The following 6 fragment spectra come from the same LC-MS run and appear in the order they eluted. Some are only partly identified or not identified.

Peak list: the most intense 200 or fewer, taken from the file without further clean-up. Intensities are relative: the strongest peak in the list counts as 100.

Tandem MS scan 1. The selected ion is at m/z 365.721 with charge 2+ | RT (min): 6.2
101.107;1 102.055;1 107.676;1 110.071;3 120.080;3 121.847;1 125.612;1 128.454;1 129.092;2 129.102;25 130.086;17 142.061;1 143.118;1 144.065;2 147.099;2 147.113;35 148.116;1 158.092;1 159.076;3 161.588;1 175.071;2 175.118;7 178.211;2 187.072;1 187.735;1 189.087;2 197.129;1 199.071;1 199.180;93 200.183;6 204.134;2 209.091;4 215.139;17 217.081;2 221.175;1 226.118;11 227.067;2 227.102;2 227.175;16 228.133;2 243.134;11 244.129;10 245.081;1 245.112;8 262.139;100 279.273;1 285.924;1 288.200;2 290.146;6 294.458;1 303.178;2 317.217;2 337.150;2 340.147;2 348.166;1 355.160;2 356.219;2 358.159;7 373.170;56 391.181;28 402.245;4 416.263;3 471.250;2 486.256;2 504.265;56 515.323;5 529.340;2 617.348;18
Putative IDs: unidentified

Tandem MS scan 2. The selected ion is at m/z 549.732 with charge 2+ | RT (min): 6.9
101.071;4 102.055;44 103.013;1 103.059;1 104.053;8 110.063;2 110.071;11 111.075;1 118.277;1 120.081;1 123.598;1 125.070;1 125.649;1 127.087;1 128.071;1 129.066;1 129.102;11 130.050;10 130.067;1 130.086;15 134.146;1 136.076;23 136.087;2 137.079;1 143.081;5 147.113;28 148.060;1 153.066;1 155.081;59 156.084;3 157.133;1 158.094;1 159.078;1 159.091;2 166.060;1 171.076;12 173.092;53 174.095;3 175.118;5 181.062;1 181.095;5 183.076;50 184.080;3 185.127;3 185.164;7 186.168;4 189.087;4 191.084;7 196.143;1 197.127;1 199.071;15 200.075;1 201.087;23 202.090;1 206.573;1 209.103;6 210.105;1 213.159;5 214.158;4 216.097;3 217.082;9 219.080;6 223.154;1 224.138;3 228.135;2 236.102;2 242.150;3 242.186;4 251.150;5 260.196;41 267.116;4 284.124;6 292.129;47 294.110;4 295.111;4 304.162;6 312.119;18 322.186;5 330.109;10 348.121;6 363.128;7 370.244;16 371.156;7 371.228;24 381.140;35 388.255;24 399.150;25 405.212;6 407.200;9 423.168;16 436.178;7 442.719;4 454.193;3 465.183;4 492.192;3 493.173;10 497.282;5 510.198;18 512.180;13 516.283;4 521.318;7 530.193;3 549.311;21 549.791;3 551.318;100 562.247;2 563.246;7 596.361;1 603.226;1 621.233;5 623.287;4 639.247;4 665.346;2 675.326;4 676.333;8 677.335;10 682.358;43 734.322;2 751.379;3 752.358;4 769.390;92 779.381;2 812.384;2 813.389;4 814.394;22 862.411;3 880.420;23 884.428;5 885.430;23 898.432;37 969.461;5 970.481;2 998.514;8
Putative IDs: unidentified

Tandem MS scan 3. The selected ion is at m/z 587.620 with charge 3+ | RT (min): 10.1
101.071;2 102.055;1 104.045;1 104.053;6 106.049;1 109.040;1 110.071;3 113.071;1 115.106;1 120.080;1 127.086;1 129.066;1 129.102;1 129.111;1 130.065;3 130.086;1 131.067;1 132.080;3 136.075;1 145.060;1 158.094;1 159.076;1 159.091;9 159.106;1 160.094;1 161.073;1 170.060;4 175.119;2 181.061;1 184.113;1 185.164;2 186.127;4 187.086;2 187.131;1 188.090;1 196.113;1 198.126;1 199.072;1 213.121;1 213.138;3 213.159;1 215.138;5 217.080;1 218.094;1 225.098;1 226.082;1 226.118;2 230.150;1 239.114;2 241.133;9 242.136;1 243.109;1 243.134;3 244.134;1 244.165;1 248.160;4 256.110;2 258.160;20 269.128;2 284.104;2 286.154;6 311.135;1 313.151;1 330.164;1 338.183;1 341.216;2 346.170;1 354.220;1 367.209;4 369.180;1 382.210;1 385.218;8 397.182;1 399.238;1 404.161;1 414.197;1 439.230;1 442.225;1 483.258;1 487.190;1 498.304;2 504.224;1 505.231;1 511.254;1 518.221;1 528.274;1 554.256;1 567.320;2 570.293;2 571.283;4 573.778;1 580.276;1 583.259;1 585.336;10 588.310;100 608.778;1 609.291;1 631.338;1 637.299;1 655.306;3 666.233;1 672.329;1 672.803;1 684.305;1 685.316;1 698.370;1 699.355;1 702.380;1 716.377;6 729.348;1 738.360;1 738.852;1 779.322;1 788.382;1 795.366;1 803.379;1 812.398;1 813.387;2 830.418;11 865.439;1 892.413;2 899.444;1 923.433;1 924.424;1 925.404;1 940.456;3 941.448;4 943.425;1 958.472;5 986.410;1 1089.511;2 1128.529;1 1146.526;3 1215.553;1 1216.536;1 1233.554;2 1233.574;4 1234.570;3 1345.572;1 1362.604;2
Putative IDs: no confident match

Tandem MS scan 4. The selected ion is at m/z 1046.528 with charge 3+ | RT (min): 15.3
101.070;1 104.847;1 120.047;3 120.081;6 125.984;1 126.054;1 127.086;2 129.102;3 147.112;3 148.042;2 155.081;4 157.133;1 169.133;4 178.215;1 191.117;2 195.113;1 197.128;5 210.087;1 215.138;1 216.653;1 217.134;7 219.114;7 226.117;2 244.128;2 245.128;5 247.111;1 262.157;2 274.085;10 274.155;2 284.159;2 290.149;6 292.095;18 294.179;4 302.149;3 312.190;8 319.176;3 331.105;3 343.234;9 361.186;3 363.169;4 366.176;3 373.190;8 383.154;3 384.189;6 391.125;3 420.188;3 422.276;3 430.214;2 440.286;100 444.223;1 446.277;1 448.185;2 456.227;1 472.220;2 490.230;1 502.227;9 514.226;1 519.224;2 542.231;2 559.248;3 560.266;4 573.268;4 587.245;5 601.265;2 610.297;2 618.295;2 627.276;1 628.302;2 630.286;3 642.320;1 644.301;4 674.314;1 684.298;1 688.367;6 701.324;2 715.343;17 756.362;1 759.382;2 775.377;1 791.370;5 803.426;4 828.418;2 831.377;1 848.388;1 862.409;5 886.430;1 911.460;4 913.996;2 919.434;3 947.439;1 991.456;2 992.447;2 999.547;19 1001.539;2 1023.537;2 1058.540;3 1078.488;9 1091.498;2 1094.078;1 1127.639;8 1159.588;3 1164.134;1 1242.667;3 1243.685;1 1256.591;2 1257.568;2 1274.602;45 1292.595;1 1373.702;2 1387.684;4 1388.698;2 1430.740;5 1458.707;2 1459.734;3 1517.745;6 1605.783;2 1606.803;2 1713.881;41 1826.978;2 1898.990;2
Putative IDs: none found

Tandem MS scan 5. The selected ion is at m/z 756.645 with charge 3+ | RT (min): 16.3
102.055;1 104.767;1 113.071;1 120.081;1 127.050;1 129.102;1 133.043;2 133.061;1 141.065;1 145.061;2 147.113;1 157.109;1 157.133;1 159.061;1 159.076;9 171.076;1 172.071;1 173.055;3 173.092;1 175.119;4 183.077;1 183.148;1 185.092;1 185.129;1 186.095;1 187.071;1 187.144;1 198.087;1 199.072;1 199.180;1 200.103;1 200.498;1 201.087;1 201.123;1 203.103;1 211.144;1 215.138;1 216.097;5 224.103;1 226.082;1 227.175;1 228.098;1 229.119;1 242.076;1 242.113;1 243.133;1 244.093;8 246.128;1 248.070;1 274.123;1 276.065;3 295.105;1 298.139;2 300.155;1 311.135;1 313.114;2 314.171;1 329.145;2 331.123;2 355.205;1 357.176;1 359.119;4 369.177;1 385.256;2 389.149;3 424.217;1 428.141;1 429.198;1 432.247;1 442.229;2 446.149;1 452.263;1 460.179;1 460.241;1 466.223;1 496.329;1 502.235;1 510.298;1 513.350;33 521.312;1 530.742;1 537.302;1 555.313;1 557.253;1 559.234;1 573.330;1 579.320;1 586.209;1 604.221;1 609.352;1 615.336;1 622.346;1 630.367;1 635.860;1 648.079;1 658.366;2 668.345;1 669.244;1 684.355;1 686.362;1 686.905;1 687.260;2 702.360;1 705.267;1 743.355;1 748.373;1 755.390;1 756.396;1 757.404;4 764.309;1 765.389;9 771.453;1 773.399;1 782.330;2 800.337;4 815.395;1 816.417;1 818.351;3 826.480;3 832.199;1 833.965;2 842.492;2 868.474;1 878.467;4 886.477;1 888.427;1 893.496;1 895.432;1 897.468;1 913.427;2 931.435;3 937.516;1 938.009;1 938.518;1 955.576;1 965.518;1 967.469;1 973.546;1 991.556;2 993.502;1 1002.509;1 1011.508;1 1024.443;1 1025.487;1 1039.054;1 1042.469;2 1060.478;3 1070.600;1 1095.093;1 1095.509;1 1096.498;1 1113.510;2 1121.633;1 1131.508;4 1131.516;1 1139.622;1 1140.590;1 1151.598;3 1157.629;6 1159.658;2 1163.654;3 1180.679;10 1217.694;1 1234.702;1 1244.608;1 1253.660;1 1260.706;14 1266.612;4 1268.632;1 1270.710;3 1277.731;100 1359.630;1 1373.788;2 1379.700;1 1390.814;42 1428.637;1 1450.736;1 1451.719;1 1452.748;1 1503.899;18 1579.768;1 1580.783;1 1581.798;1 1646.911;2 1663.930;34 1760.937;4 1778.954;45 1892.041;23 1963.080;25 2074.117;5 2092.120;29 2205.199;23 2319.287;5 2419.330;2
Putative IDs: not identified

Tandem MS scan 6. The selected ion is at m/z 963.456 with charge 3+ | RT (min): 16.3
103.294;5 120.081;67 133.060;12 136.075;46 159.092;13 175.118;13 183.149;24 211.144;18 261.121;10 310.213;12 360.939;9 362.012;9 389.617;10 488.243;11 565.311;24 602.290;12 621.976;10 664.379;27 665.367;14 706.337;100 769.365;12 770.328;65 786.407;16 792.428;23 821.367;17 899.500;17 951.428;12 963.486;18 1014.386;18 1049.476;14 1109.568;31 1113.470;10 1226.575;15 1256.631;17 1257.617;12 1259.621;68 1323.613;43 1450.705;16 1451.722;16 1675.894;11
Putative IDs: unassigned

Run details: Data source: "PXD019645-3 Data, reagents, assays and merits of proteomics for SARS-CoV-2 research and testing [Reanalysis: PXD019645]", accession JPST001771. Experimental condition: material: cells. The sample was digested using trypsin. Mass spectrometer: Orbitrap Fusion Lumos.